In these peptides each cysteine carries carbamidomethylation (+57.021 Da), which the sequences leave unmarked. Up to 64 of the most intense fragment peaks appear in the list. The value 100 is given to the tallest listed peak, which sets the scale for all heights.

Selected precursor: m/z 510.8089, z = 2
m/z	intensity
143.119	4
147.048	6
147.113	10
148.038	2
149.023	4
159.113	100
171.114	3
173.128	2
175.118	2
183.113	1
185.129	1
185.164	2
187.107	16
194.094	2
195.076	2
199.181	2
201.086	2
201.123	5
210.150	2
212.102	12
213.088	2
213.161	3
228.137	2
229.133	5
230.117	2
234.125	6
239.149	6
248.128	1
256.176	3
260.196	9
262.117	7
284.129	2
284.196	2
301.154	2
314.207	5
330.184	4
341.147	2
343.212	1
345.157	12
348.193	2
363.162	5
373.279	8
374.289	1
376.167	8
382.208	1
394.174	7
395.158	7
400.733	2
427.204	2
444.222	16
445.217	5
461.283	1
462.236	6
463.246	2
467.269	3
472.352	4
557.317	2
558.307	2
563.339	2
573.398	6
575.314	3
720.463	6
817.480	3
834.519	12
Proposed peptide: SVNFTVILK (0.99)
Modified residues: none | Calculated monoisotopic mass: 1019.6015 Da | Error: +1.7 ppm | Backbone bonds with an ion: 7 of 8 | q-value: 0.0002 | Protein match: Protein-glutamine gamma-glutamyltransferase 4 (TGM4, P49221) | Position in protein: 487-495 | Taxon: Homo sapiens | Residues the ladder does not order: S1-V2
Ions assigned: 147.113 [y1+]; 159.113 [a2+]; 173.128 [internal TV-CO]; 183.113 [internal TV-H2O]; 185.164 [internal VI-CO]; 187.107 [b2+]; 201.123 [internal TV]; 213.161 [internal VI]; 234.125 [internal NF-CO]; 260.196 [y2+]; 262.117 [internal NF]; 284.129 [b3-NH3+]; 301.154 [b3+]; 314.207 [internal TVI]; 330.184 [internal FTV-H2O]; 348.193 [internal FTV]; 373.279 [y3+]; 462.236 [internal VNFT]; 472.352 [y4+]; 573.398 [y5+]; 720.463 [y6+]; 817.480 [y7-NH3+]; 834.519 [y7+]

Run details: This one is from Homo sapiens. The sample: material: whole ejaculate; clinical group: healthy normozoospermic fertile. Protein digestion was performed with trypsin. The experiment used Q Exactive HF as its mass spectrometer.